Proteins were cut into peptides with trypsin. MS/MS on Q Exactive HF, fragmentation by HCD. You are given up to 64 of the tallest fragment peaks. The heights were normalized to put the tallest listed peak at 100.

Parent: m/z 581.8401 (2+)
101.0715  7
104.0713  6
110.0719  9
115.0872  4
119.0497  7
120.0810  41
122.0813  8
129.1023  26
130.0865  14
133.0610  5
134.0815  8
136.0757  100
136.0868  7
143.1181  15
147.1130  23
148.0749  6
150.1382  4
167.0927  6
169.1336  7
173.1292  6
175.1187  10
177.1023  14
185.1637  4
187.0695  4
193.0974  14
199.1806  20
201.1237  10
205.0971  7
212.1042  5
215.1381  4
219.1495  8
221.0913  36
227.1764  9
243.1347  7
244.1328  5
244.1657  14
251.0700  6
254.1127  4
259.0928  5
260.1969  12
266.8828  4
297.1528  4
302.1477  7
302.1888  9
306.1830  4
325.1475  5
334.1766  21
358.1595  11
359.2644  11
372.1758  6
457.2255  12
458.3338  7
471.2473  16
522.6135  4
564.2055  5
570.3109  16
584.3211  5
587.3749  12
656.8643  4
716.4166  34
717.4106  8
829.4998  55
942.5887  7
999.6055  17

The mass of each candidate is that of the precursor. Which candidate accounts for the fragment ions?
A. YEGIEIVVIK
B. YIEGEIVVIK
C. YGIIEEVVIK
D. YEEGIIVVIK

The answer is YGIIEEVVIK, option C.

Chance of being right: 0.99
Fragment annotation:
| m/z | ion |
|---|---|
| 147.1130 | y1 |
| 260.1969 | y2 |
| 359.2644 | y3 |
| 458.3338 | y4 |
| 587.3749 | y5 |
| 716.4166 | y6 |
| 829.4998 | y7 |
| 942.5887 | y8 |
| 999.6055 | y9 |
| 221.0913 | b2 |
| 334.1766 | b3 |
| 129.1023 | y1-18 |
| 130.0865 | y1-17 |
| 193.0974 | a2 |
| 306.1830 | a3 |
| 199.1806 | internal-II-28 |
| 215.1381 | internal-IE-28 |
| 227.1764 | internal-II |
| 243.1347 | internal-IE |
| 259.0928 | internal-EE |
| 358.1595 | internal-EEV |
| 372.1758 | internal-IEE |
| 457.2255 | internal-EEVV |
| 471.2473 | internal-IEEV |
| 136.0757 | Y immonium |